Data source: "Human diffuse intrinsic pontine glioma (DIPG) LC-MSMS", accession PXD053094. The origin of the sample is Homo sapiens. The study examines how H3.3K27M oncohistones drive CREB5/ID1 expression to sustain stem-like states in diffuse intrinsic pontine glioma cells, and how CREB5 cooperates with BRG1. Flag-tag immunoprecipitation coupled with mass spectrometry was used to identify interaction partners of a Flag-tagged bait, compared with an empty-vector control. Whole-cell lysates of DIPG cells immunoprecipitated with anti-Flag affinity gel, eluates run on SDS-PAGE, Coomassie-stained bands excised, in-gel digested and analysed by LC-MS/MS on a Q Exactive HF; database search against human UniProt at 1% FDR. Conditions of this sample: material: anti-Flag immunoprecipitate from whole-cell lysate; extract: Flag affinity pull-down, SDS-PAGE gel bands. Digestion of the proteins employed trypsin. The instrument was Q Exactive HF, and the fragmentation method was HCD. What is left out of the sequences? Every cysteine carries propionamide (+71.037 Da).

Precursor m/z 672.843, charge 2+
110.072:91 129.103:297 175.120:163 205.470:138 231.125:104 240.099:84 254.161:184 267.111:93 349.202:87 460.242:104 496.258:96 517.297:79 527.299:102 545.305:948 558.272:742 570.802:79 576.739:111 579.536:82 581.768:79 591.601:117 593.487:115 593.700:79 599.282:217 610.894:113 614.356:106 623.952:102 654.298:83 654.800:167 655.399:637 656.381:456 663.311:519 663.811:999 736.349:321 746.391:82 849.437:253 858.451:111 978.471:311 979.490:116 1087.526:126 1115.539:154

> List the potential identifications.
TKHEIHHTGER 0.99

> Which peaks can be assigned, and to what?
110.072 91 immonium H
129.103 297 ?
175.120 163 y1
205.470 138 ?
231.125 104 ?
240.099 84 ?
254.161 184 ?
267.111 93 ?
349.202 87 b3-H2O
460.242 104 ?
496.258 96 b4
517.297 79 ?
527.299 102 ?
545.305 948 ?
558.272 742 y9 2+
570.802 79 ?
576.739 111 ?
579.536 82 ?
581.768 79 ?
591.601 117 ?
593.487 115 ?
593.700 79 ?
599.282 217 y5
610.894 113 ?
614.356 106 ?
623.952 102 ?
654.298 83 ?
654.800 167 ?
655.399 637 ?
656.381 456 ?
663.311 519 ?
663.811 999 ?
736.349 321 y6
746.391 82 b6
849.437 253 y7
858.451 111 ?
978.471 311 y8
979.490 116 ?
1087.526 126 ?
1115.539 154 y9

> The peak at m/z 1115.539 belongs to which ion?
m/z 1115.539 is due to y9, that is, the last 9 residues (HEIHHTGER), charge 1+.

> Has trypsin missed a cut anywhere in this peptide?
It contains 1, located after K2.

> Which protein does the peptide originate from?
Transcriptional regulator Kaiso (ZBTB33, Q86T24), residues 538 to 548.